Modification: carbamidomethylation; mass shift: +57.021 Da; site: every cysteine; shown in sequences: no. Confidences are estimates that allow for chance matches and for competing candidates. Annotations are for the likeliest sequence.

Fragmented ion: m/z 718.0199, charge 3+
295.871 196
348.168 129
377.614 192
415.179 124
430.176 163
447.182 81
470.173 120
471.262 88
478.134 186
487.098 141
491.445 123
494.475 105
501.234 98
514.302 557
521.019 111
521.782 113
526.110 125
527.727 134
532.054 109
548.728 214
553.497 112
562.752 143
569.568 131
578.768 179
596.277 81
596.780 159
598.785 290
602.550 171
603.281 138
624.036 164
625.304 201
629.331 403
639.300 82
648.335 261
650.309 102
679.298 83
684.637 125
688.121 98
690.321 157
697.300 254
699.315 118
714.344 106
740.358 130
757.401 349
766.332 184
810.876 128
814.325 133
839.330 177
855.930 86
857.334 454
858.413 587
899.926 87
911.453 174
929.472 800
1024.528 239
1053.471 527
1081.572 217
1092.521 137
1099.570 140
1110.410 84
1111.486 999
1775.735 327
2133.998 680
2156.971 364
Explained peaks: 929.47 (y8); 514.30 (y4); 1053.47 (b9); 857.33 (b7); 629.33 (y5); 697.30 (b6); 1024.53 (y9-18); 1081.57 (y10-18); 839.33 (b7-18); 911.45 (y8-18); 1099.57 (y10); 603.28 (b11-18^2); 740.36 (y6-17); 810.88 (b15-18^2); 521.78 (y9^2); 679.30 (b6-18); 639.30 (b12-17^2)
Hits:
  ACHLNTCPVGIATQDPELR	0.90
Formula: C89H146N28O30S2
Calculated mass: 2151.0201 Da
Mass error: +8.2 ppm
Bond coverage: 7 of 18
Residues whose order the peaks leave open: A1-T6, P8-V9, A12-Q14, P16-R19

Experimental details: The biological material was derived from Flavobacterium johnsoniae. Enzymatic digestion was performed using trypsin. The mass spectrometer used for acquisition was timsTOF Pro.